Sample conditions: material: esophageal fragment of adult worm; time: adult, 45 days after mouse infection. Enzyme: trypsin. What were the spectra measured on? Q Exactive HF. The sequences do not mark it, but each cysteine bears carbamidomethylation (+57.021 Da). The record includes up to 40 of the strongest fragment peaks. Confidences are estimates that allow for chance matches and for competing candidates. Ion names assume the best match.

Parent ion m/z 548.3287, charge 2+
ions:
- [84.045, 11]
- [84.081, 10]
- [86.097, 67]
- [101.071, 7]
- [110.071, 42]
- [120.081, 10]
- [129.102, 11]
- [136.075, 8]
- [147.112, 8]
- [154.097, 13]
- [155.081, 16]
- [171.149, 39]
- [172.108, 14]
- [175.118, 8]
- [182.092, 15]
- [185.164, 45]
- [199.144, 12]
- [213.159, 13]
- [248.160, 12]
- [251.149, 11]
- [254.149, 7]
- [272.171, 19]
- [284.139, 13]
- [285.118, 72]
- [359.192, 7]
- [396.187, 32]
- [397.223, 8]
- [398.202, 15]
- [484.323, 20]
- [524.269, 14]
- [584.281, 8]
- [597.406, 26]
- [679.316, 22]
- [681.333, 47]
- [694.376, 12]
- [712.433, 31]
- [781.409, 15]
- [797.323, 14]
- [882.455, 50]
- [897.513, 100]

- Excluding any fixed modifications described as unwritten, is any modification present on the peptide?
  No modification to report.

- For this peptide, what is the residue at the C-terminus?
  Arginine, i.e. R.

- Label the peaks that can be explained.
  y1 +R	175.12
y2 +P	272.17
y4 +LV	484.32
y5 +I	597.41
y6 +D	712.43
y8 +GQ	897.51
b2 +VV	199.14
a2	171.15
Q-NH3 immonium	84.05
L/I immonium	86.10
Q immonium	101.07

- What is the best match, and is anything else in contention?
  VVGQDILVPR (confident)
Likely also present: VLTSGIFETK, charge 2, m/z 547.81; its peaks: y1 147.11, b2 213.16, y2 248.16, y4 524.27, y6 694.38, y7 781.41, y8 882.46